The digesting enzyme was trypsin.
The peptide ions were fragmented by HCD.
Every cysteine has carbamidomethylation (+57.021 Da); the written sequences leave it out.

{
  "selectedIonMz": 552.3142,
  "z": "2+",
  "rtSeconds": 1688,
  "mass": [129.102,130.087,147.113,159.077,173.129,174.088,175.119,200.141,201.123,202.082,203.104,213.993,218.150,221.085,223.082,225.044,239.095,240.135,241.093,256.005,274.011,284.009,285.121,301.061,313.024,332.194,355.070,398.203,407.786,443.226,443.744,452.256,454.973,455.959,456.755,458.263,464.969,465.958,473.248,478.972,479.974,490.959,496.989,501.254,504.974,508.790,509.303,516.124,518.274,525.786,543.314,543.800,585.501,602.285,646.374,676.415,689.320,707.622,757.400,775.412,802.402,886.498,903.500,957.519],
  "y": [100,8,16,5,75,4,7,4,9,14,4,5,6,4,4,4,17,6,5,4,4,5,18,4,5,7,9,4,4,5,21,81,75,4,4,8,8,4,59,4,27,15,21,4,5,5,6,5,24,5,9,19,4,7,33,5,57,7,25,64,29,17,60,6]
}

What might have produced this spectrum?
SLKEKWNAK [99%]

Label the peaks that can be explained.
mz,ion
147.113,y1
218.150,y2
332.194,y3
518.274,y4
646.374,y5
775.412,y6
903.500,y7
452.256,y7(2+)
201.123,b2
458.263,b4
443.744,b7(2+)
957.519,b8
129.102,y1-18
130.087,y1-17
200.141,y2-18
501.254,y4-17
757.400,y6-18
173.129,a2
543.314,precursor-18(2+)
543.800,precursor-17(2+)